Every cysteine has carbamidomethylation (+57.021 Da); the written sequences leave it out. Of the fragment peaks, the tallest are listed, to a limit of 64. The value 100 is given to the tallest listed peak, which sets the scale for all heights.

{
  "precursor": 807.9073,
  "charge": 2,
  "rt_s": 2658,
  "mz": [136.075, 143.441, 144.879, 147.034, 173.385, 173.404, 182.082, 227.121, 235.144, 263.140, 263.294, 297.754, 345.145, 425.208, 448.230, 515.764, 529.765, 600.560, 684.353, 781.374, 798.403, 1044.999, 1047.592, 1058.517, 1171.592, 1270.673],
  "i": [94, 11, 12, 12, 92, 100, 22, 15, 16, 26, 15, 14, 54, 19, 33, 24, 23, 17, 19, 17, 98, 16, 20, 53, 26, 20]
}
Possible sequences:
1. QEAILENPYIVYY (confident, 99%)
Mods: none
Chemical formula: C77H111N15O23
Precursor mass error: +1.4 ppm
Matched intensity: 53%
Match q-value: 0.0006
Protein match: Chaperonin GroEL (groEL2, A0A0D8FX83)
Residues: 209-221
Protein's organism: Ferrimicrobium acidiphilum
Observed mass: 1613.800 Da
Peptide ends: one end was not made by the enzyme
Peak annotations:
m/z 182.082: y1 +Y
m/z 345.145: y2 +Y
m/z 684.353: b6
m/z 798.403: b7 +N
m/z 1058.517: b9 +PY
m/z 1171.592: b10 +I
m/z 1270.673: b11 +V
m/z 425.208: b4-NH3
m/z 781.374: b7-NH3
m/z 235.144: int. VY-CO
m/z 263.140: int. VY
m/z 136.075: immonium Y

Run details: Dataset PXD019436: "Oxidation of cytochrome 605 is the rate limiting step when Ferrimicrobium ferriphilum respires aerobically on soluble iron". Origin (species): Ferrimicrobium acidiphilum DSM 19497. Experimental condition: run type: fraction series; strain: DSM 19497; material: cells; fraction: basic reverse phase fraction 09. The peptides come from proteins digested with trypsin. Peptides were fragmented with HCD and the spectra were recorded on Orbitrap Fusion.